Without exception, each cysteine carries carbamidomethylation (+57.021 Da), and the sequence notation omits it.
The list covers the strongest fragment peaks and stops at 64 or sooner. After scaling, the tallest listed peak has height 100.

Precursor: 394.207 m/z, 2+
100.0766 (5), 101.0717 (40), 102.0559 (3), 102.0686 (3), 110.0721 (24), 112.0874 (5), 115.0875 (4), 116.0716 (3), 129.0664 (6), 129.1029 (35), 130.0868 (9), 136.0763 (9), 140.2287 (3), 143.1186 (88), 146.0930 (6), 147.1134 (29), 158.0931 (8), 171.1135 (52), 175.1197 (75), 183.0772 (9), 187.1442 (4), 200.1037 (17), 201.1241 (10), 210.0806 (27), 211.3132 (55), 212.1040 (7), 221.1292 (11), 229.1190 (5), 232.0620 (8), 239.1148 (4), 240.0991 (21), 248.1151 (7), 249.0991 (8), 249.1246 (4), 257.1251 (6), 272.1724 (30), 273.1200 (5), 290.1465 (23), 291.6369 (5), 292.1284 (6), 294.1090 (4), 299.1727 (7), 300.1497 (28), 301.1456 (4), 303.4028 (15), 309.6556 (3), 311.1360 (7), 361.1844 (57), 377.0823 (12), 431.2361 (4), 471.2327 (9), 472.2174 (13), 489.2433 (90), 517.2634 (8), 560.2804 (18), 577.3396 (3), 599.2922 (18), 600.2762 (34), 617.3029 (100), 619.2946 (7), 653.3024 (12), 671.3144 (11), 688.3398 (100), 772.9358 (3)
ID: VAQQADR, firm, 99%
Mods: none
Explained intensity: 63%
Bond coverage: 6 of 6
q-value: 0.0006
Measured neutral mass: 786.399 Da
Matched peaks:
y5: 617.3029
y6: 688.3398
y4: 489.2433
a2: 143.1186
y1: 175.1197
y3: 361.1844
b2: 171.1135
imm(Q): 101.0717
y5-17: 600.2762
y5-18(2+): 300.1497
y2: 290.1465
y5-18: 599.2922
internal AQ: 200.1037
y4-17: 472.2174
y6-17: 671.3144
y4-18: 471.2327
y1-17: 158.0931
b3: 299.1727
internal QQ: 257.1251
imm(R-17): 112.0874
y2-17: 273.1200

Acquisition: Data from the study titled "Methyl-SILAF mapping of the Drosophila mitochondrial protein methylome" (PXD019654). This sample is of Drosophila melanogaster origin. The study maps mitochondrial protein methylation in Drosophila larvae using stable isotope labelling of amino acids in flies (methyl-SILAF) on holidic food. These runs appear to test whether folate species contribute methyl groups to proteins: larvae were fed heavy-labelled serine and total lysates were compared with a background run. The enzyme used for digestion was trypsin. Peptide fragmentation: HCD.